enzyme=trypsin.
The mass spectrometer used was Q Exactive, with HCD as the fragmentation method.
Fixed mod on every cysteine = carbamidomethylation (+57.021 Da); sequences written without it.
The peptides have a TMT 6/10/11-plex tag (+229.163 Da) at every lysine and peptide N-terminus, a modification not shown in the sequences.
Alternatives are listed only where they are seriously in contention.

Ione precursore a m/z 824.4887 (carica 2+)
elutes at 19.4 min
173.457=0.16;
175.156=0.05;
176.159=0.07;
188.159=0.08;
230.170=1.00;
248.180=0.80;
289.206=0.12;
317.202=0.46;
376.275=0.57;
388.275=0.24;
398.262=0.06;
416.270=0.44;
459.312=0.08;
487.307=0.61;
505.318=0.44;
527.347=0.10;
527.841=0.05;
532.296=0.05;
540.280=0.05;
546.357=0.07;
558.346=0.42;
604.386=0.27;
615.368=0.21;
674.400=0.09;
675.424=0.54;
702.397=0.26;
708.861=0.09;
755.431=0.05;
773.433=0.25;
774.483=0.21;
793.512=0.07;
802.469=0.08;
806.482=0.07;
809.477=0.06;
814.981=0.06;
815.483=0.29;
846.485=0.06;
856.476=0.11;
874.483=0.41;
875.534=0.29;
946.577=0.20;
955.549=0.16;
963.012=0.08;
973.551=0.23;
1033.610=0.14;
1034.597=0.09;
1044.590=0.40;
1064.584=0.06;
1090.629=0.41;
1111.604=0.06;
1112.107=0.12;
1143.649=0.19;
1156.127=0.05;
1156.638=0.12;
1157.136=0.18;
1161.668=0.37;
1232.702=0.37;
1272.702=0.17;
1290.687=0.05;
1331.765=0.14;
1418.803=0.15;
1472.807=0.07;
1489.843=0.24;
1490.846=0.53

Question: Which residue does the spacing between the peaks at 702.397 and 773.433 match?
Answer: Difference 71.036, in line with alanine (A) (residue mass 71.037).

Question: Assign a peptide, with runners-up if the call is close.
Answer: SVAAGSATVAVEK
How sure: near certain
Competing matches: nothing close

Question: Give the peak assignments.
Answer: tag ion at 230.170, b_3 at 487.307, y_1 at 376.275, y_4 at 675.424, b_1 at 317.202, y_2 at 505.318, b_2 at 416.270, b_4 at 558.346, y_9 at 1090.629, b_8 at 874.483, b_10 at 1044.590, y_11 at 1232.702, y_10 at 1161.668, y_6 at 875.534, precursor-H2O²⁺ at 815.483, y_3 at 604.386, b_6 at 702.397, b_7 at 773.433, a_2 at 388.275, b_9 at 973.551, b_5 at 615.368, y_7 at 946.577, b_11 at 1143.649, b_12 at 1272.702, b_9-H2O at 955.549, y_8 at 1033.610, y_12 at 1331.765, a_1 at 289.206, b_8-H2O at 856.476, a_6 at 674.400, a_3 at 459.312, a_8 at 846.485, b_2-H2O at 398.262, b_7-H2O at 755.431